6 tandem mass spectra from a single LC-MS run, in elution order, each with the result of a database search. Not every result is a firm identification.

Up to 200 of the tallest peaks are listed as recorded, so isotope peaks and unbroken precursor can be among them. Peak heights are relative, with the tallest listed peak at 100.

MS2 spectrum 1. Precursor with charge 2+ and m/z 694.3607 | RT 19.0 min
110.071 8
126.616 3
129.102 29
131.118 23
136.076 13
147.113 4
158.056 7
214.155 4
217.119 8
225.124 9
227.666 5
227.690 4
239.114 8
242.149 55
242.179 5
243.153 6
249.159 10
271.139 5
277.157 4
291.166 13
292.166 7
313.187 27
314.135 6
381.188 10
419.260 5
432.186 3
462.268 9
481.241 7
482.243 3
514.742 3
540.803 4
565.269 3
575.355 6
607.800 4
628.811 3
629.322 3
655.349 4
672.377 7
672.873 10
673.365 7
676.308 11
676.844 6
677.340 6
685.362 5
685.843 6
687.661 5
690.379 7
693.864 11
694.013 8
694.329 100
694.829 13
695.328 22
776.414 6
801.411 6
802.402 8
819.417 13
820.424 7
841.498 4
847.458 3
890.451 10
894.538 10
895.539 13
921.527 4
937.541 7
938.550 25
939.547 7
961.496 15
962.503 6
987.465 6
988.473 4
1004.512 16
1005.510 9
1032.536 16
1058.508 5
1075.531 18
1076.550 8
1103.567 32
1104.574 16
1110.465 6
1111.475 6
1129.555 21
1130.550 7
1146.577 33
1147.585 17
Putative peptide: LQAANAEDIK(carb)SGK
Estimated probability: 90%
Lower-ranked matches: none
Protein: Nucleobindin-1 (NUCB1, Q02818); Protein positions: 72-84
Fragment annotation:
129.102: y1-18
147.113: y1
214.155: a2
225.124: b2-17
242.149: b2
243.153: b2 iso1
271.139: internal-QAA
291.166: y3
313.187: b3
462.268: y4
481.241: b5-17
482.243: b5-17 iso1
565.269: y11-17^2
575.355: y5
628.811: y12-18^2
672.377: y6-18
685.362: prec-18^2
685.843: prec-17^2
690.379: y6
801.411: y7-18
802.402: y7-17
819.417: y7
820.424: y7 iso1
890.451: y8
987.465: y9-17
988.473: y9-17 iso1
1004.512: y9
1005.510: y9 iso1
1058.508: y10-17
1075.531: y10
1129.555: y11-17
1130.550: y11-17 iso1
1146.577: y11
1147.585: y11 iso1

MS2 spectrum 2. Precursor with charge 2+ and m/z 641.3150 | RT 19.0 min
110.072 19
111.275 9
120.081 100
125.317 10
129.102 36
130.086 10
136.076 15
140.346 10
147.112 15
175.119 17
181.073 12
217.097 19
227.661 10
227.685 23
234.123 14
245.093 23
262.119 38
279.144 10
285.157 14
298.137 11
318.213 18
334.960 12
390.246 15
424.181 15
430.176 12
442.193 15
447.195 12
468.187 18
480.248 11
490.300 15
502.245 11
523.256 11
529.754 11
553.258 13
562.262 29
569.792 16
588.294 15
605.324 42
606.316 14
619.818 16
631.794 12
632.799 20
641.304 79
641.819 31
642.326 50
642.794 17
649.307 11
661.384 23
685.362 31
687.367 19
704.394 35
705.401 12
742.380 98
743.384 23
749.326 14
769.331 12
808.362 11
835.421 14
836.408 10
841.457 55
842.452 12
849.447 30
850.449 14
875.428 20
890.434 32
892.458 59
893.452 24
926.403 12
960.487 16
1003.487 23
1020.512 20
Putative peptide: FNQGMVDTAK(carb)K
Estimated probability: 90%
Lower-ranked matches: none
Protein: Protein disulfide isomerase CRELD2 (CRELD2, Q6UXH1); Protein positions: 41-51
Fragment annotation:
120.081: imm F
129.102: y1-18
130.086: y1-17
147.112: y1
234.123: a2
245.093: b2-17
262.119: b2
318.213: y2
430.176: b4-17
447.195: b4
490.300: y4
502.245: y9-17^2
588.294: y5-17
605.324: y5
632.799: prec-17^2
687.367: y6-17
704.394: y6
705.401: y6 iso1
835.421: y7
875.428: y8-17
892.458: y8
1003.487: y9-17
1020.512: y9

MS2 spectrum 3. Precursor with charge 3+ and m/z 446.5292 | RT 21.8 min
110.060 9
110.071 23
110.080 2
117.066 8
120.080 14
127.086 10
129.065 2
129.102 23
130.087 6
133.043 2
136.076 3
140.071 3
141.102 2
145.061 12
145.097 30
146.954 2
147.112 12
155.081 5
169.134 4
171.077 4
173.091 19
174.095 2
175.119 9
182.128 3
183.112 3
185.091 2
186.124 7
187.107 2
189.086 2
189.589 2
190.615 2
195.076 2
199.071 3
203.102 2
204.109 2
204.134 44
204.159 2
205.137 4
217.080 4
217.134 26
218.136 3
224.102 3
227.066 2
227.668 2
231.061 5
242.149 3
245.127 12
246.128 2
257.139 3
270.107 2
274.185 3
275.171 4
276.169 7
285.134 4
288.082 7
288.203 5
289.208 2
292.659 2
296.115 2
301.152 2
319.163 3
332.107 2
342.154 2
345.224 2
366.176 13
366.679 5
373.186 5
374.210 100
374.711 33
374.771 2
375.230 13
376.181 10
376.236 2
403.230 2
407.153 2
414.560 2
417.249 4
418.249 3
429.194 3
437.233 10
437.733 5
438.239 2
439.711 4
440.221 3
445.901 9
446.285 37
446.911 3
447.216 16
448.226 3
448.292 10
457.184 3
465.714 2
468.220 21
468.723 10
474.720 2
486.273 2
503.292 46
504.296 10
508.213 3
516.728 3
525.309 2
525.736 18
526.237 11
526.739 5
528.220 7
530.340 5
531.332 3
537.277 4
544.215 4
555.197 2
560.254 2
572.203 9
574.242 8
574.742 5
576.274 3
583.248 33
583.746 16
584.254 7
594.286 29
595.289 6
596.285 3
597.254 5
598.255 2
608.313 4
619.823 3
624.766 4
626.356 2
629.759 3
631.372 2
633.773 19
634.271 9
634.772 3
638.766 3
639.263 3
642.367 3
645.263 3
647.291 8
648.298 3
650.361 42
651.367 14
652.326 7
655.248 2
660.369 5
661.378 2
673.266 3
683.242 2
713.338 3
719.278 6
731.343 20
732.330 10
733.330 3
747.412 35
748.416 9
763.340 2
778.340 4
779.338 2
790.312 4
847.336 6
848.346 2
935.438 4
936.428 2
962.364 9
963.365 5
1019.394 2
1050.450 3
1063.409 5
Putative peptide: ATDDGFHFAGDGK
Estimated probability: 99%
Lower-ranked matches: none
Protein: Integrin beta-2 (ITGB2, P05107); Protein positions: 262-274
Fragment annotation:
110.071: imm H
120.080: imm F
129.102: y1-18
130.087: y1-17
145.097: a2
147.112: y1
155.081: b2-18
173.091: b2
174.095: b2 iso1
186.124: y2-18
187.107: y2-17
204.134: y2
205.137: y2 iso1
270.107: b3-18
288.082: internal-DDG
301.152: y3-18
319.163: y3
332.107: internal-TDD
342.154: internal-GFH
366.176: y7^2
366.679: y7^2 iso1
376.181: y4
439.711: y8^2
457.184: internal-DGFH
468.220: y9^2
468.723: y9^2 iso1
516.728: y10-18^2
525.736: y10^2
526.237: y10^2 iso1
526.739: y10^2 iso2
574.242: y11-18^2
574.742: y11-18^2 iso1
576.274: y6-18
583.248: y11^2
583.746: y11^2 iso1
594.286: y6
595.289: y6 iso1
624.766: y12-18^2
633.773: y12^2
634.271: y12^2 iso1
634.772: y12^2 iso2
713.338: y7-18
731.343: y7
935.438: y9
1050.450: y10

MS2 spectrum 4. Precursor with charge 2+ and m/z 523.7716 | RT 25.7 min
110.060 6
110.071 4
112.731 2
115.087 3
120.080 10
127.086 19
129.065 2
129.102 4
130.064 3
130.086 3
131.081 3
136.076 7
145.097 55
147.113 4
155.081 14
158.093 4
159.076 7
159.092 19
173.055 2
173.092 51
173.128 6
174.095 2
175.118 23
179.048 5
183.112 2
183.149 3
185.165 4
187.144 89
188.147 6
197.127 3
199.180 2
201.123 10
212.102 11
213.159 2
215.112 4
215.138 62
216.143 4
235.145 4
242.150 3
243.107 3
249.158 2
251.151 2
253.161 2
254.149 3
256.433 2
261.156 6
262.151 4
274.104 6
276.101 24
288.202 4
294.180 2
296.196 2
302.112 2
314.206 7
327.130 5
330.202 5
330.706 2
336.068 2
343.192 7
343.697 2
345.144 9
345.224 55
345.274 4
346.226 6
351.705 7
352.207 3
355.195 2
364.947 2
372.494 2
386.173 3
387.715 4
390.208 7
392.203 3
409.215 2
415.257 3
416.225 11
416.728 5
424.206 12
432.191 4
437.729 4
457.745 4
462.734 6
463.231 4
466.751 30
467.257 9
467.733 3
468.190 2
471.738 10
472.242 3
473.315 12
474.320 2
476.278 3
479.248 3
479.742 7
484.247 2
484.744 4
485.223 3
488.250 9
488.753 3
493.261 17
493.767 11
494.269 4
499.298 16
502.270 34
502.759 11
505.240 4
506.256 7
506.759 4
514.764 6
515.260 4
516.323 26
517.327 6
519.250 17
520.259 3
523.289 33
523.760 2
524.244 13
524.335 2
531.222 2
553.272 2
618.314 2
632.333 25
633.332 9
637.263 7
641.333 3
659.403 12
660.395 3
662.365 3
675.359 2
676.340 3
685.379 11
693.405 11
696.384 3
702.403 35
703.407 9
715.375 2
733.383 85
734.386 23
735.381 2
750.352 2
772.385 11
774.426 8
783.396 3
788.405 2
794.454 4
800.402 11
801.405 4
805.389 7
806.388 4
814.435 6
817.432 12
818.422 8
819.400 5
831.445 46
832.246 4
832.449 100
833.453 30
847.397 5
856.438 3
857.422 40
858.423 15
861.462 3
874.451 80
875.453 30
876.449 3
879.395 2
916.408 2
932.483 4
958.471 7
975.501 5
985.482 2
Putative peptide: ATGDWK(carb)GLR
Estimated probability: 90%
Lower-ranked matches: none
Protein: Large ribosomal subunit protein uL11 (RPL12, P30050); Protein positions: 49-57
Fragment annotation:
145.097: a2
155.081: b2-18
158.093: y1-17
159.092: imm W
173.092: b2
174.095: b2 iso1
175.118: y1
212.102: b3-18
274.104: internal-TGD
288.202: y2
327.130: b4-18
343.192: y5-17^2
345.144: b4
345.224: y3
346.226: y3 iso1
351.705: y5^2
352.207: y5^2 iso1
409.215: y6^2
437.729: y7^2
479.248: y8-18^2
479.742: y8-17^2
488.250: y8^2
488.753: y8^2 iso1
499.298: y4-17
514.764: prec-18^2
516.323: y4
517.327: y4 iso1
531.222: b5
685.379: y5-17
702.403: y5
703.407: y5 iso1
800.402: y6-17
801.405: y6-17 iso1
817.432: y6
856.438: y7-18
857.422: y7-17
858.423: y7-17 iso1
874.451: y7
875.453: y7 iso1
876.449: y7 iso2
958.471: y8-17
975.501: y8

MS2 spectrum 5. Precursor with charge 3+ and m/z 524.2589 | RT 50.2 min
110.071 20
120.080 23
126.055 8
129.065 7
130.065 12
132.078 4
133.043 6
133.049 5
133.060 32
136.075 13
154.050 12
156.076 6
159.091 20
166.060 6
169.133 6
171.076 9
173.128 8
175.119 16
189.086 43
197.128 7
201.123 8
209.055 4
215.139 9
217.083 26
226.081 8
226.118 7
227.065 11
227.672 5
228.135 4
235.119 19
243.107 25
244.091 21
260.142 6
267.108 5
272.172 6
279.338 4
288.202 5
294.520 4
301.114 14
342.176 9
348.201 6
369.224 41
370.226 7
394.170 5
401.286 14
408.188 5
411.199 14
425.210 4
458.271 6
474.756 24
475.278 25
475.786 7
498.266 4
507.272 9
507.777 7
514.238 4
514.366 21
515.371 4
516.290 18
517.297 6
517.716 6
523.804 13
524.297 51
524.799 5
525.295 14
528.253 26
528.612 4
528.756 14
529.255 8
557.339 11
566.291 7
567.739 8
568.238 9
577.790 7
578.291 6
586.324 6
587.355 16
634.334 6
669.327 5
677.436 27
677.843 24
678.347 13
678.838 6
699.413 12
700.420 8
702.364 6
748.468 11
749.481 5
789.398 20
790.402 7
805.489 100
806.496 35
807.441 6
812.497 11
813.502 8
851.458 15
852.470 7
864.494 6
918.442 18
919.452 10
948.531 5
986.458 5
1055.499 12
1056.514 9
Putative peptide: SESLVHESWFPPR
Estimated probability: 99%
Lower-ranked matches: none
Protein: SUN domain-containing protein 2 (SUN2, Q9UH99); Protein positions: 71-83
Fragment annotation:
110.071: imm H
120.080: imm F
159.091: imm W
175.119: y1
189.086: a2
217.083: b2
272.172: y2
369.224: y3
370.226: y3 iso1
498.266: b5-18
516.290: y4
517.297: y4 iso1
528.253: b9^2
528.756: b9^2 iso1
529.255: b9^2 iso2
577.790: y9^2
578.291: y9^2 iso1
634.334: y10^2
669.327: y11-17^2
677.843: y11^2
678.347: y11^2 iso1
702.364: y5
789.398: y6
790.402: y6 iso1
918.442: y7
919.452: y7 iso1
1055.499: b9

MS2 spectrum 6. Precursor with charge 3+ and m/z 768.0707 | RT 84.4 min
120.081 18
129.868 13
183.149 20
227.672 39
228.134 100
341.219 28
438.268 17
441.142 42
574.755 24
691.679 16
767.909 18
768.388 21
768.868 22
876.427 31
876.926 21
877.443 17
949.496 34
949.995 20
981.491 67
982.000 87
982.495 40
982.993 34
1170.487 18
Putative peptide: LNLPINIIGLAPLC(cam)ENM(ox)PSGK + a sodium ion in place of a proton (+21.982 Da) (site open)
Estimated probability: 20%
Lower-ranked matches: LNLPINIIGLAPLC(cam)ENMP(ox)SGK plus a sodium ion in place of a proton (+21.982 Da), site not determined [10%]; LNLPINIIGLAP(ox)LC(cam)ENMPSGK plus a sodium ion in place of a proton (+21.982 Da), site not determined [10%]
Fragment annotation, taking the likeliest candidate:
228.134: b2
341.219: b3
438.268: b4
876.427: y16^2
876.926: y16^2 iso1
949.496: y18-64^2
949.995: y18-64^2 iso1
981.491: y18^2
982.000: y18^2 iso1
982.495: y18^2 iso2
982.993: y18^2 iso3
1170.487: y10

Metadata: Organism of origin: Homo sapiens. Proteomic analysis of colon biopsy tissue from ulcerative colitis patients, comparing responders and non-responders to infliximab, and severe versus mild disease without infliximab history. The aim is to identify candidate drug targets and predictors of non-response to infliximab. Recorded for this sample: material: colon biopsy tissue; clinical group: severe ulcerative colitis; treatment: none (no infliximab history). The digesting enzyme was trypsin. Which instrument and fragmentation? Orbitrap Exploris 480 and HCD.